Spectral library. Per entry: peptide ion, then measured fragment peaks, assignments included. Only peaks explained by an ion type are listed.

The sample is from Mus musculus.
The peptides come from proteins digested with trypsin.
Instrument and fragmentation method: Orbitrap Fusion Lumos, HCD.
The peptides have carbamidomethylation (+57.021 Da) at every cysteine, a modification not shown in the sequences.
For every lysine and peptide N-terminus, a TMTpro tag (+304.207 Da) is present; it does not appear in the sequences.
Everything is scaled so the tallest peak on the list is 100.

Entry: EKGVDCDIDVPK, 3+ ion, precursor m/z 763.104
	274.690 5% "y2^2+"
	305.215 13% "tag ion"
	434.258 7% "b1"
	451.321 21% "y1"
	511.829 6% "b4^2+"
	548.373 100% "y2"
	569.342 22% "b5^2+"
	647.442 21% "y3"
	706.871 40% "b7^2+"
	820.927 69% "b9^2+"
	870.462 14% "b10^2+"
	875.556 7% "y5"
	1150.610 6% "y7"
	1412.737 6% "b7"
	1640.850 11% "b9"
	1739.922 5% "b10"
Probability correct: 0.90

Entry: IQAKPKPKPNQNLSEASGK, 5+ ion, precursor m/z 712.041
	305.215 53% "tag ion"
	390.303 14% "a1"
	418.298 40% "b1"
	451.320 41% "y1"
	508.342 85% "y2"
	525.353 35% "b4^2+"
	527.022 17% "b6^3+"
	530.363 18% "int KP"
	546.358 19% "b2"
	595.374 100% "y3"
	617.397 16% "b3"
	666.412 63% "y4"
	703.478 14% "b8^3+"
	790.030 13% "b6^2+"
	795.453 29% "y5"
	882.486 54% "y6"
	989.568 14% "y13^2+"
	1049.701 17% "b4"
Probability correct: 0.99